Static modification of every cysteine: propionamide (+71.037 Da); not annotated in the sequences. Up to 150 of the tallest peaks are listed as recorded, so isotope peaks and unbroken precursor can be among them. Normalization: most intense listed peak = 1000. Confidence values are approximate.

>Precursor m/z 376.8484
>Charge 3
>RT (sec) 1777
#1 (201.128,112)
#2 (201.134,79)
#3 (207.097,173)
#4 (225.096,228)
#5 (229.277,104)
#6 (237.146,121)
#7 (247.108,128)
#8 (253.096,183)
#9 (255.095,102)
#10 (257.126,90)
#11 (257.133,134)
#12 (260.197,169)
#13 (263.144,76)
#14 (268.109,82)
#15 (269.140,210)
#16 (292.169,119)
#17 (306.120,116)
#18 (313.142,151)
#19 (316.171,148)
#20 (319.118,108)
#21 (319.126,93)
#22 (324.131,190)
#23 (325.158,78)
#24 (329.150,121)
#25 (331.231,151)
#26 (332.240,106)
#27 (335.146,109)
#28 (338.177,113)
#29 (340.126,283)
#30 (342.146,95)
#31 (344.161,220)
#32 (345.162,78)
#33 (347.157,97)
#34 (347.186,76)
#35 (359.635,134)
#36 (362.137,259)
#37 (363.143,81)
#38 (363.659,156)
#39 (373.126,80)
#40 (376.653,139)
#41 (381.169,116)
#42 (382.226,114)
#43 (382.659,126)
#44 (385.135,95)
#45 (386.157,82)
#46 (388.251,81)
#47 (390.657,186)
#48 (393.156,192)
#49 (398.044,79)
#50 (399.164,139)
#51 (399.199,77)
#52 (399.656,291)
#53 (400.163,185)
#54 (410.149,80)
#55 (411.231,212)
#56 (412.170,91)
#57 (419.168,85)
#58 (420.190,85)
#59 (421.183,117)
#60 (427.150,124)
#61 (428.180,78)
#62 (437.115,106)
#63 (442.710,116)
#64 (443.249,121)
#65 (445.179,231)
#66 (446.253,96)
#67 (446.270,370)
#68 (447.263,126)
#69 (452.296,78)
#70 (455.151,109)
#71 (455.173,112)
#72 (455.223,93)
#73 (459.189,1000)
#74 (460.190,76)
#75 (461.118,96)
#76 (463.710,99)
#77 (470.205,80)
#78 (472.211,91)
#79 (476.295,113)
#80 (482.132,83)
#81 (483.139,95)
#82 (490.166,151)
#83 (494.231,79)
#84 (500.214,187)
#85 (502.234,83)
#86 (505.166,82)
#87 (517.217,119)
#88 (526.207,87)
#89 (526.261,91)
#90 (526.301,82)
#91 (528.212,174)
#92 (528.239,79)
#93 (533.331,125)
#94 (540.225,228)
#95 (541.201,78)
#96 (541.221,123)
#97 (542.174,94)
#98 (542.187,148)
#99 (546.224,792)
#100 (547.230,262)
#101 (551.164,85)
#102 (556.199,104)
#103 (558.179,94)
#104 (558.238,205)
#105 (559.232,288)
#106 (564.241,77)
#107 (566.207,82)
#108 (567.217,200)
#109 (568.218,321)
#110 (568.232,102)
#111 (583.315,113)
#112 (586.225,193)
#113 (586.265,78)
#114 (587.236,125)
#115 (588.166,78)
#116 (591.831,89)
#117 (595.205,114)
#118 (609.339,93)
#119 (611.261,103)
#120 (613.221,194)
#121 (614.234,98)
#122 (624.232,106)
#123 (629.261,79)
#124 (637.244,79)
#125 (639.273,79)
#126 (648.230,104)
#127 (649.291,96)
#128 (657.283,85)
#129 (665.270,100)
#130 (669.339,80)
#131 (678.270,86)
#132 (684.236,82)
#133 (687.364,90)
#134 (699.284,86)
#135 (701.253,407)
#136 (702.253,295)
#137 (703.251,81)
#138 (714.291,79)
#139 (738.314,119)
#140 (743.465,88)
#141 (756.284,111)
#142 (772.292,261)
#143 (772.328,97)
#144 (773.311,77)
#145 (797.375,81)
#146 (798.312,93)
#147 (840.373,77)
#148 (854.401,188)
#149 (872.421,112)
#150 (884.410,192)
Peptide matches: unidentified
Precursor neutral mass: 1127.523 Da

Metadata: Sample: Homo sapiens. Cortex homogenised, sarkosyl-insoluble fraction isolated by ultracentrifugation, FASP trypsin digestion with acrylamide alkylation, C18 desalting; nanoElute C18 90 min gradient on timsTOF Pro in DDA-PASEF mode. Protein digestion was performed with trypsin. MS instrument: timsTOF Pro.